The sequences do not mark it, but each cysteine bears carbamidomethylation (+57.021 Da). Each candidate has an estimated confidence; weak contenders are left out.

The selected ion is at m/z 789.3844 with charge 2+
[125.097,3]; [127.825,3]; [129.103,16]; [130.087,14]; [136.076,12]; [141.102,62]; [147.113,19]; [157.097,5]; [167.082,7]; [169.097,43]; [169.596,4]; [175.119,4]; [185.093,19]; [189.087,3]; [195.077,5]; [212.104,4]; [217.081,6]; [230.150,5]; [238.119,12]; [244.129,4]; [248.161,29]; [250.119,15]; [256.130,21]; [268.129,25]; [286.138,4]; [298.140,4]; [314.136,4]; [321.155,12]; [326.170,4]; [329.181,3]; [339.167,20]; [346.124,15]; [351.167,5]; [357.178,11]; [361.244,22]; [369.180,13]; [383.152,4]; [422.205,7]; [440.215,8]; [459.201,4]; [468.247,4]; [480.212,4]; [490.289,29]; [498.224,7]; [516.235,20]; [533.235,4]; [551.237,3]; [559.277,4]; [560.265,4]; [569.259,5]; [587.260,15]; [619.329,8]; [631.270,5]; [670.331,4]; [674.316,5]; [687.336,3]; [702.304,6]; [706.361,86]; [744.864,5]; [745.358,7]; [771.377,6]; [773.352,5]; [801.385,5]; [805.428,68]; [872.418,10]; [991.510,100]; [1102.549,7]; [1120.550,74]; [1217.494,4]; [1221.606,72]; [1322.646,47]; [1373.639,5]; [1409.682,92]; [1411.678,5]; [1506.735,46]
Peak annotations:
* 147.113 = y1 +K
* 248.161 = y2 +T
* 361.244 = y3 +L
* 490.289 = y4 +E
* 619.329 = y5 +E
* 706.361 = y6 +S
* 805.428 = y7 +V
* 991.510 = y8 +W
* 1120.550 = y9 +E
* 1221.606 = y10 +T
* 1322.646 = y11 +T
* 1409.682 = y12 +S
* 1506.735 = y13 +P
* 169.097 = b2 +AP
* 256.130 = b3 +S
* 357.178 = b4 +T
* 587.260 = b6 +TE
* 773.352 = b7 +W
* 872.418 = b8 +V
* 129.103 = y1-H2O
* 130.087 = y1-NH3
* 230.150 = y2-H2O
* 1102.549 = y9-H2O
* 744.864 = y13-H2O++
* 745.358 = y13-NH3++
* 238.119 = b3-H2O
* 339.167 = b4-H2O
* 440.215 = b5-H2O
* 569.259 = b6-H2O
* 141.102 = a2
* 329.181 = a4
* 559.277 = a6
* 157.097 = internal PS-CO
* 167.082 = internal PS-H2O
* 185.093 = internal PS
* 189.087 = internal ST
* 217.081 = internal SE
* 268.129 = internal PST-H2O
* 286.138 = internal PST
* 346.124 = internal SEE
Candidates, best first:
1) APSTTEWVSEELTK | confident, 99%
Molecular formula: C69H108N16O26
Theoretical neutral mass: 1576.7621 Da
Backbone bonds with an ion: 13 of 13
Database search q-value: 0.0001
Precursor neutral mass: 1576.754 Da

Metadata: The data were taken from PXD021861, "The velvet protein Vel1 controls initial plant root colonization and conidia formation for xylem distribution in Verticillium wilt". The sample was sourced from Verticillium dahliae JR2. Peptides were generated by digestion with trypsin. Instrument = Q Exactive HF. Peaks come from MaxQuant's processed lists, in which most multiply charged fragments are given as 1+.